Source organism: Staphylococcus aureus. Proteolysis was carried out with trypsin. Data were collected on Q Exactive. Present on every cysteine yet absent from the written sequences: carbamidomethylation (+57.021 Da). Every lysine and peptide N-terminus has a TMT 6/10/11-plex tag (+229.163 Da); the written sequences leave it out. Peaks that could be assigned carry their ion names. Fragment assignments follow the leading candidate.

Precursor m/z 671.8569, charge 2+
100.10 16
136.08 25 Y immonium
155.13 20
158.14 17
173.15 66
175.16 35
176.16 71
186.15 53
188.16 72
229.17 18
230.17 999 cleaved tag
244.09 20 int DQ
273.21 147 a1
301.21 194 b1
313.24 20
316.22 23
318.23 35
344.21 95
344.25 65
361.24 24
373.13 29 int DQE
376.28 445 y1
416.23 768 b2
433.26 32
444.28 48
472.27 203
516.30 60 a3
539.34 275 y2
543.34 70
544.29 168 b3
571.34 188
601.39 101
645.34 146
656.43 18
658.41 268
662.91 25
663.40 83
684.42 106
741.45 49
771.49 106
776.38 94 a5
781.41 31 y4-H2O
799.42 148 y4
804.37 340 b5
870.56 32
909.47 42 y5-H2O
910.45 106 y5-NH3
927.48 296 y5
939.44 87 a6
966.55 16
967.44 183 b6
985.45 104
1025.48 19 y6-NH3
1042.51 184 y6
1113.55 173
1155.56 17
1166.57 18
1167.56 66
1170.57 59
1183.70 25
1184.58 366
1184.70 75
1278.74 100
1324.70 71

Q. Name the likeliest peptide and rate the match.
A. ADQEMYK (almost certain)